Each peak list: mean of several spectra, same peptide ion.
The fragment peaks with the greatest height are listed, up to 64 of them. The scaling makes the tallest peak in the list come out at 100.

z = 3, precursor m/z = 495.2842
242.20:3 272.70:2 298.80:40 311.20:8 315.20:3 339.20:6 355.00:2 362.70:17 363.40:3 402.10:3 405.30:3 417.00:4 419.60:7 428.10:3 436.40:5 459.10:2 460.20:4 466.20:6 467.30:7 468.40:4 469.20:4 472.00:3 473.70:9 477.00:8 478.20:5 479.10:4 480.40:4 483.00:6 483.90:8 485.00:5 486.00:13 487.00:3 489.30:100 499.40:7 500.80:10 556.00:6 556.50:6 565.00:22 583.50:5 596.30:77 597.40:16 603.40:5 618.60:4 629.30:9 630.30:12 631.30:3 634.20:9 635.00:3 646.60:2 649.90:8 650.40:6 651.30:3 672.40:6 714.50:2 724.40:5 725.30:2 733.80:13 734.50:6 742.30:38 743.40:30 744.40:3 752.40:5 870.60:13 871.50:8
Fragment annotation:
mz,ion
402.10,y3 +VQR
499.40,y4 +P
596.30,y5 +P
298.80,y5^2+
724.40,y6 +K
362.70,y6^2+
500.80,y8^2+ +YL
565.00,y9^2+ +Q
649.90,y11^2+ +GI
629.30,b6-18
742.30,b7-18
489.30,p-18^3+
597.40,y5 M+1
725.30,y6 M+1
Peptide call: QGGIQYLKPPVQR
Estimated probability: 0.99
Other candidates: nothing close
Modifications: none; Bond coverage: 7 of 12; Protein's organism: Schizosaccharomyces pombe; Stretches of unproven order: Q1-G2, G3-I4, Y6-L7, V11-R13

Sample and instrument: Sample source (organism): Schizosaccharomyces pombe. How were the ions fragmented? By CID. Fragments were measured at unit resolution, so match them within 0.5 m/z.